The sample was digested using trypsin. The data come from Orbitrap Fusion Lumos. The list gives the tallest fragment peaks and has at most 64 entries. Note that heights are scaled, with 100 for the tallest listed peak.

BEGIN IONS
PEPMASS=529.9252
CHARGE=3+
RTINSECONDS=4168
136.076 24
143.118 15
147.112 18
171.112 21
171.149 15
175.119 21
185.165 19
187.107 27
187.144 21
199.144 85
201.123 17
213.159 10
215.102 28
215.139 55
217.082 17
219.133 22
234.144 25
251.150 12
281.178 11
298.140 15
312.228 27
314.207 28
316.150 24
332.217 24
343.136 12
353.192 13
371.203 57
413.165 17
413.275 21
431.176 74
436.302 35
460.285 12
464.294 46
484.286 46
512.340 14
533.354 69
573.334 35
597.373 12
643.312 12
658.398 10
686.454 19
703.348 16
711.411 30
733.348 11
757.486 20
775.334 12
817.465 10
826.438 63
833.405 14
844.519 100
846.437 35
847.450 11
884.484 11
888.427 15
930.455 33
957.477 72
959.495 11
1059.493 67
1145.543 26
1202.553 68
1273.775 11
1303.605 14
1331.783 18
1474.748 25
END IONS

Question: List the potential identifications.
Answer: IGNTGGMMDNILHSK (99%)

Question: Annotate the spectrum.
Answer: [(143.118, "a2"), (147.112, "y1"), (171.112, "b2"), (234.144, "y2"), (353.192, "y3-H2O"), (371.203, "y3"), (484.286, "y4"), (597.373, "y5"), (711.411, "y6"), (826.438, "y7"), (957.477, "y8"), (1145.543, "y10"), (1202.553, "y11"), (1303.605, "y12")]
Likely also present: LPRPPPPEMPESLK [z=3] - b4 464.294, b6 658.398, y7 833.405, y8 930.455